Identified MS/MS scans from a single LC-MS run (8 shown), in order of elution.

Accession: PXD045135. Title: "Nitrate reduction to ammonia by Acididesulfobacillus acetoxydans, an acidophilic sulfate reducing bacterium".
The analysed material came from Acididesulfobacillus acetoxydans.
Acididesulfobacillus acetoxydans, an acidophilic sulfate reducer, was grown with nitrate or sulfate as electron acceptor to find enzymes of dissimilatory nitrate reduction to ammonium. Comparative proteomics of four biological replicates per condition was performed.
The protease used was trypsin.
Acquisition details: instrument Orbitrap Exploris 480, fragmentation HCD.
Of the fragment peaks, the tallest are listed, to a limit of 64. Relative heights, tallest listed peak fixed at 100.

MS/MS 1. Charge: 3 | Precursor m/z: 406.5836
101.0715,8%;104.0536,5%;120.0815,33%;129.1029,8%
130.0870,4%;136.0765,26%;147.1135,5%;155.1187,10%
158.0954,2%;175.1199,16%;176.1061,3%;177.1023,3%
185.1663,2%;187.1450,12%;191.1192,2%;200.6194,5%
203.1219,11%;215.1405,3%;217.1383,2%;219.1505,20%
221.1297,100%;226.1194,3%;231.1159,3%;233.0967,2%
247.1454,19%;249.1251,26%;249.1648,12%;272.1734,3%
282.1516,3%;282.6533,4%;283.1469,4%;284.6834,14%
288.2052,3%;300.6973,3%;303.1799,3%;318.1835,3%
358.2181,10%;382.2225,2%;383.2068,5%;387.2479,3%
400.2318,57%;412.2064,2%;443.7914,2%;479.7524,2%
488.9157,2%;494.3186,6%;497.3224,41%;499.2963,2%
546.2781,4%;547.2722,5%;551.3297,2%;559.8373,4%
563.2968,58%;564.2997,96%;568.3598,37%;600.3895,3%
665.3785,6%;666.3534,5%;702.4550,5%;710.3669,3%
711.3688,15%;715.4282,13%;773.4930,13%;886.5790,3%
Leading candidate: VMTIAGLKEKK (confidence 0.90)
Modifications: none; Backbone bonds with an ion: 6 of 10; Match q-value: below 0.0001; Species: Acididesulfobacillus acetoxydans
Identified fragments: 773.4930 -> y7, 203.1219 -> a2, 129.1029 -> y1-18, 494.3186 -> y9^2, 104.0536 -> Imm-M, 147.1135 -> y1, 702.4550 -> y6, 559.8373 -> y10^2, 130.0870 -> y1-17, 886.5790 -> y8, 231.1159 -> b2, 387.2479 -> y7^2, 551.3297 -> y10-17^2, 443.7914 -> y8^2

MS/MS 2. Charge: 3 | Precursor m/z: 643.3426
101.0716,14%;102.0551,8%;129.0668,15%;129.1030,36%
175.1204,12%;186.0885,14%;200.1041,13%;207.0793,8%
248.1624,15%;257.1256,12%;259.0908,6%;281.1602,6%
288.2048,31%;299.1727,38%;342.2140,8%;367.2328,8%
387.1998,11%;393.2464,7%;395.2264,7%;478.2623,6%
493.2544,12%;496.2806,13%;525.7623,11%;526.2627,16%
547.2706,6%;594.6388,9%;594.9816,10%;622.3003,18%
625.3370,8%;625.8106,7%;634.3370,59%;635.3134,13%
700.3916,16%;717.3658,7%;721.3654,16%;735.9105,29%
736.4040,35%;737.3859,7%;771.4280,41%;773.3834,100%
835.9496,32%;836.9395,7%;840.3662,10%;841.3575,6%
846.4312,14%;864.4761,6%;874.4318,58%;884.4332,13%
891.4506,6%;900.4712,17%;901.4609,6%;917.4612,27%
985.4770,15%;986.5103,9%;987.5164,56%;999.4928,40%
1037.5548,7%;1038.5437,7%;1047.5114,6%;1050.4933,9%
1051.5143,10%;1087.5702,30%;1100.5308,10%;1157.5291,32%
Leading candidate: GAEEAAALRGKEIEEQAR (confidence 0.90)
Modifications: none; Backbone bonds with an ion: 7 of 17; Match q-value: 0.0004; Species: Acididesulfobacillus acetoxydans
Identified fragments: 874.4318 -> y7, 771.4280 -> y14^2, 835.9496 -> y15^2, 735.9105 -> y13^2, 900.4712 -> y16^2, 700.3916 -> y12^2, 129.0668 -> b2, 101.0716 -> a2, 175.1204 -> y1, 493.2544 -> y8-17^2, 102.0551 -> Imm-E
Probably co-isolated: KGDTYVEFGGGR, charge 2, m/z 643.32; its peaks: 622.3003 -> y6, 721.3654 -> y7, 884.4332 -> y8, 985.4770 -> y9, 1157.5291 -> y11

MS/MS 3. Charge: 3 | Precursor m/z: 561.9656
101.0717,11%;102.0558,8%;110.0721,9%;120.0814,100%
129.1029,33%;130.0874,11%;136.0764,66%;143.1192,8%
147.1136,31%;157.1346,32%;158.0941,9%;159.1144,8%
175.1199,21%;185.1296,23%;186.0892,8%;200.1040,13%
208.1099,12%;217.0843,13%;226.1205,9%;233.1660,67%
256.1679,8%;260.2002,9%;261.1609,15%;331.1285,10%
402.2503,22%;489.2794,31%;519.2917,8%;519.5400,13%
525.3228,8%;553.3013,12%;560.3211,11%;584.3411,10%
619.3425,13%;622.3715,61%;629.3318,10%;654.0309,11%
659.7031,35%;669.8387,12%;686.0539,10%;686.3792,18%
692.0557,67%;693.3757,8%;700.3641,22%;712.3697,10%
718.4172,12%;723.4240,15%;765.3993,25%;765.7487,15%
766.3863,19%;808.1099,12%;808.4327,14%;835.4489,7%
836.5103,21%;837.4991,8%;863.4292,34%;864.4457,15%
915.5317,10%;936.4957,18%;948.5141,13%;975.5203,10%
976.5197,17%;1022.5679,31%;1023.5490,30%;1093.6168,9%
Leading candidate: FLSENAGELTPHQLK (confidence 0.99)
Modifications: none; Backbone bonds with an ion: 9 of 14; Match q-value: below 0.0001; Species: Acididesulfobacillus acetoxydans
Identified fragments: 120.0814 -> Imm-F, 233.1660 -> a2, 622.3715 -> y5, 129.1029 -> y1-18, 1022.5679 -> y9, 147.1136 -> y1, 836.5103 -> y7, 723.4240 -> y6, 261.1609 -> b2, 948.5141 -> y8-17, 130.0874 -> y1-17, 101.0717 -> Imm-Q, 331.1285 -> internal SEN, 712.3697 -> y13^2, 1093.6168 -> y10, 260.2002 -> y2, 110.0721 -> Imm-H, 525.3228 -> y4, 102.0558 -> Imm-E

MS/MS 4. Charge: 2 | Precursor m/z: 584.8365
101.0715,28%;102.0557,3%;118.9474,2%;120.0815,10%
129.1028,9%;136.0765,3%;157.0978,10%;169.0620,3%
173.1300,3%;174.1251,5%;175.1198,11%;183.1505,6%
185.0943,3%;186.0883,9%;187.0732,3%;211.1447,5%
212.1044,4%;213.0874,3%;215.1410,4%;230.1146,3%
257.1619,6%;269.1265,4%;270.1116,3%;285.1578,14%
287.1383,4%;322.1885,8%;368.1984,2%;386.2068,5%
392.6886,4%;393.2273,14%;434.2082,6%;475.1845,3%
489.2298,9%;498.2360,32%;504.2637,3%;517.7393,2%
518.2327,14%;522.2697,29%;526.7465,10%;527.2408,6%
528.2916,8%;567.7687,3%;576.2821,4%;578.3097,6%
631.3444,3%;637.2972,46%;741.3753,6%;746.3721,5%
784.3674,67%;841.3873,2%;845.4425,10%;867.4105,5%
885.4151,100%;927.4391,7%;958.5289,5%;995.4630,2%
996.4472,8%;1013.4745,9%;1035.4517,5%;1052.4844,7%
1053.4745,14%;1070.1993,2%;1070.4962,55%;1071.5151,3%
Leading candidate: LPIVDAQGDLK (confidence 0.90)
Modifications: none; Backbone bonds with an ion: 5 of 10; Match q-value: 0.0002; Species: Acididesulfobacillus acetoxydans
Identified fragments: 101.0715 -> Imm-Q, 845.4425 -> y8, 129.1028 -> y1-18, 528.2916 -> y10^2, 183.1505 -> a2, 211.1447 -> b2, 958.5289 -> y9, 746.3721 -> y7, 631.3444 -> y6
Probably co-isolated: VGQTFDEAFR, charge 2, m/z 585.29; its peaks: 157.0978 -> b2, 175.1198 -> y1, 285.1578 -> b3, 322.1885 -> y2, 386.2068 -> b4, 393.2273 -> y3, 522.2697 -> y4, 637.2972 -> y5, 784.3674 -> y6, 885.4151 -> y7, 1013.4745 -> y8, 1070.4962 -> y9

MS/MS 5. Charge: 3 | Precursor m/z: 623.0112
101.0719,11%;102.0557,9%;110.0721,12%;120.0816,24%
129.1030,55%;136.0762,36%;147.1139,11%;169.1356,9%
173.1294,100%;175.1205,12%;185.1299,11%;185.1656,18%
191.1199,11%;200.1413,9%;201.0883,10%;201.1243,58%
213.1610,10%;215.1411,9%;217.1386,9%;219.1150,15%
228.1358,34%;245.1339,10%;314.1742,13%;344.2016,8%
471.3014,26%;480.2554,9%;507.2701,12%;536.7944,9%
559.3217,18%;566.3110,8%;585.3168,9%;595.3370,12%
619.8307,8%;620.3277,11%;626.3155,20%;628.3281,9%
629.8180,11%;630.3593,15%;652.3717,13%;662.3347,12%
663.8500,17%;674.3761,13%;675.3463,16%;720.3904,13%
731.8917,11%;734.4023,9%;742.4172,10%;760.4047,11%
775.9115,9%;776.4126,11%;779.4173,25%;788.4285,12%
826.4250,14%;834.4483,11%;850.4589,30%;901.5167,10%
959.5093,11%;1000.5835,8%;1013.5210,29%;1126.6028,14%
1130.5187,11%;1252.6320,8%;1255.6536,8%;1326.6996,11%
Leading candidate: TVVQLAELYAGNHPAGVK (confidence 0.99)
Modifications: none; Backbone bonds with an ion: 10 of 17; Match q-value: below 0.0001; Species: Acididesulfobacillus acetoxydans
Identified fragments: 173.1294 -> a2, 201.1243 -> b2, 129.1030 -> y1-18, 136.0762 -> Imm-Y, 228.1358 -> internal VQ, 850.4589 -> y9, 1013.5210 -> y10, 471.3014 -> y5, 779.4173 -> y8, 663.8500 -> y13^2, 1126.6028 -> y11, 314.1742 -> internal LAE, 720.3904 -> y14^2, 507.2701 -> y10^2, 110.0721 -> Imm-H, 147.1139 -> y1, 185.1299 -> internal LA, 101.0719 -> Imm-Q, 1326.6996 -> y13, 776.4126 -> y15-17^2+i, 201.0883 -> internal AE, 628.3281 -> y12^2, 200.1413 -> internal VQ-28, 775.9115 -> y15-17^2, 102.0557 -> Imm-E, 1255.6536 -> y12

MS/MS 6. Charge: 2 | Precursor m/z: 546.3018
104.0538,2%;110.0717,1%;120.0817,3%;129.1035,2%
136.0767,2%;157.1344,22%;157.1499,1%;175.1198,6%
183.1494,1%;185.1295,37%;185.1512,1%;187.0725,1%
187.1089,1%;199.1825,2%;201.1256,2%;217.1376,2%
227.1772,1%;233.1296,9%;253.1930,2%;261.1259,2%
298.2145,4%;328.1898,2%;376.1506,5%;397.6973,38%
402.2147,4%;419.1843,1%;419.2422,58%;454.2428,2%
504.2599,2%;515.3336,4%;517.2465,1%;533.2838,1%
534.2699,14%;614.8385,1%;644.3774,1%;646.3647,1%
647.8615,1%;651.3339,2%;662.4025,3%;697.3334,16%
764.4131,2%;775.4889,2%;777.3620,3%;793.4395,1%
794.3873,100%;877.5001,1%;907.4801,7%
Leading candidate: ALIPYDPFR (confidence 0.99)
Modifications: none; Backbone bonds with an ion: 6 of 8; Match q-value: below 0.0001; Species: Acididesulfobacillus acetoxydans
Identified fragments: 794.3873 -> y6, 419.2422 -> y3, 397.6973 -> y6^2, 185.1295 -> b2, 157.1344 -> a2, 697.3334 -> y5, 534.2699 -> y4, 233.1296 -> internal PY-28, 907.4801 -> y7, 175.1198 -> y1, 376.1506 -> internal PYD, 402.2147 -> y3-17, 298.2145 -> b3, 120.0817 -> Imm-F, 777.3620 -> y6-17, 261.1259 -> internal PY, 199.1825 -> internal LI-28, 454.2428 -> y7^2, 136.0767 -> Imm-Y, 517.2465 -> y4-17, 227.1772 -> internal LI
Probably co-isolated: DVILFPTMR, charge 2, m/z 546.30; its peaks: 328.1898 -> b3, 504.2599 -> y4, 651.3339 -> y5, 764.4131 -> y6, 877.5001 -> y7

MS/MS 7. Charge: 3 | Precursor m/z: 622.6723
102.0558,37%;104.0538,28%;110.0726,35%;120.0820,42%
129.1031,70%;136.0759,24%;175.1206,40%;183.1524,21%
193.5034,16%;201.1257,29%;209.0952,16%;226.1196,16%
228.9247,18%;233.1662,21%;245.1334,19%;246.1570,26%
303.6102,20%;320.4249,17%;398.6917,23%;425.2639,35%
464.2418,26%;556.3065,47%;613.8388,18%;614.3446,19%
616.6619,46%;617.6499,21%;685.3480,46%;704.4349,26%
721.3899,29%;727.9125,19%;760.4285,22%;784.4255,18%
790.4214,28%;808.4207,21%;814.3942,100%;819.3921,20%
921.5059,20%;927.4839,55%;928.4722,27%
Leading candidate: EPADKVVSILEEMHIR (confidence 0.90)
Modifications: none; Backbone bonds with an ion: 7 of 15; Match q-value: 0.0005; Species: Acididesulfobacillus acetoxydans
Identified fragments: 814.3942 -> y6, 927.4839 -> y7, 556.3065 -> y4, 685.3480 -> y5, 616.6619 -> p-18^3, 175.1206 -> y1, 102.0558 -> a1, 110.0726 -> Imm-H, 425.2639 -> y3, 721.3899 -> b7-18, 201.1257 -> internal SI, 104.0538 -> Imm-M, 464.2418 -> y7^2, 398.6917 -> y6-18^2, 808.4207 -> b8-18, 921.5059 -> b9-18, 614.3446 -> y10^2+i, 613.8388 -> y10^2, 209.0952 -> b2-18

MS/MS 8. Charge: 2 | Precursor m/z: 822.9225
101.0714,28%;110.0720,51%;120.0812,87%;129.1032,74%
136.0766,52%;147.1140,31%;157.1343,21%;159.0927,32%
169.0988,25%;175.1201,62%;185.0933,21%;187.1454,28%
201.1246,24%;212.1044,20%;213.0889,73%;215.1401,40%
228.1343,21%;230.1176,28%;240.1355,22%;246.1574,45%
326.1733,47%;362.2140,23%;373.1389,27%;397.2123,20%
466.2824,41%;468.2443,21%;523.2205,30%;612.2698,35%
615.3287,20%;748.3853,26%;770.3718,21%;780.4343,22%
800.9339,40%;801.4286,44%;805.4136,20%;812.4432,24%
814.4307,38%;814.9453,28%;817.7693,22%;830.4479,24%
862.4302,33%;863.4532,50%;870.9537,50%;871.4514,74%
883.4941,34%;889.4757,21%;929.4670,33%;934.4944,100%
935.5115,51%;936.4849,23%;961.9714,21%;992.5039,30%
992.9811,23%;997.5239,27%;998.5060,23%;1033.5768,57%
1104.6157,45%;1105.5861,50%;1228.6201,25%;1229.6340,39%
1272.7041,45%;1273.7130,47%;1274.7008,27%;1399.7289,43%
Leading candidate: EGADPAAVAFDAIQAAK (confidence 0.90)
Modifications: none; Backbone bonds with an ion: 4 of 16; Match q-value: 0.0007; Species: Acididesulfobacillus acetoxydans
Identified fragments: 120.0812 -> Imm-F, 129.1032 -> y1-18, 1033.5768 -> y10, 1273.7130 -> y13+i, 1104.6157 -> y11, 1272.7041 -> y13, 612.2698 -> b7, 147.1140 -> y1, 523.2205 -> b6-18, 101.0714 -> Imm-Q, 230.1176 -> a3, 373.1389 -> b4, 201.1246 -> y2-17, 240.1355 -> internal PAA